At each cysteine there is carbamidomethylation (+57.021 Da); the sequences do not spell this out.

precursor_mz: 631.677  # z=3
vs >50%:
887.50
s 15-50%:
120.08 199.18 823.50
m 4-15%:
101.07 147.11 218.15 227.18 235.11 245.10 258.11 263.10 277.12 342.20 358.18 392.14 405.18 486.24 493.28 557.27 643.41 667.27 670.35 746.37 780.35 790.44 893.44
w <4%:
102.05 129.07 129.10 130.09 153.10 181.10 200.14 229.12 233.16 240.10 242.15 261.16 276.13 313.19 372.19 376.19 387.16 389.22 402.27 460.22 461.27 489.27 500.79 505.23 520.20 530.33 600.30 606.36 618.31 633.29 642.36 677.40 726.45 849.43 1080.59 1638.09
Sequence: LLDFEQFLPM[Oxidation]LQAIAK (very strong, 99%)
Explained intensity: 90%
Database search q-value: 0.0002
Precursor neutral mass: 1892.009 Da
Assignments: 147.11 y1 +K | 218.15 y2 +A | 402.27 y4 +AI | 530.33 y5 +Q | 643.41 y6 +L | 790.44 y7 +M[Oxidation] | 887.50 y8 +P | 500.79 y9++ +L | 227.18 b2 +LL | 342.20 b3 +D | 489.27 b4 +F | 618.31 b5 +E | 746.37 b6 +Q | 893.44 b7 +F | 129.10 y1-H2O | 130.09 y1-NH3 | 200.14 y2-H2O | 726.45 y7-CH4SO | 823.50 y8-CH4SO | 600.30 b5-H2O | 199.18 a2 | 461.27 a4 | 229.12 int LD | 233.16 int FL-CO | 235.11 int DF-CO | 240.10 int EQ-H2O | 242.15 int LQ | 245.10 int PM[Oxidation] | 258.11 int EQ | 261.16 int FL | 263.10 int DF | 276.13 int QF | 277.12 int FE | 313.19 int LQA | 358.18 int LPM[Oxidation] | 376.19 int LDF | 387.16 int FEQ-H2O | 389.22 int QFL | 392.14 int DFE | 405.18 int FEQ | 486.24 int PM[Oxidation]LQ | 505.23 int LDFE | 557.27 int PM[Oxidation]LQA | 670.35 int PM[Oxidation]LQAI | 101.07 Imm-Q | 102.05 Imm-E | 120.08 Imm-F

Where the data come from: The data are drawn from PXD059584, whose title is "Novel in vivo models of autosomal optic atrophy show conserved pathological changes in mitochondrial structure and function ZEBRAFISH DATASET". The sample under study is from Danio rerio. Sample details: material: larval heads. Digestion was done with trypsin. The experiment used Q Exactive as its mass spectrometer. These are deconvoluted peaks, so an ion of higher charge, the precursor included, can appear at its 1+ m/z.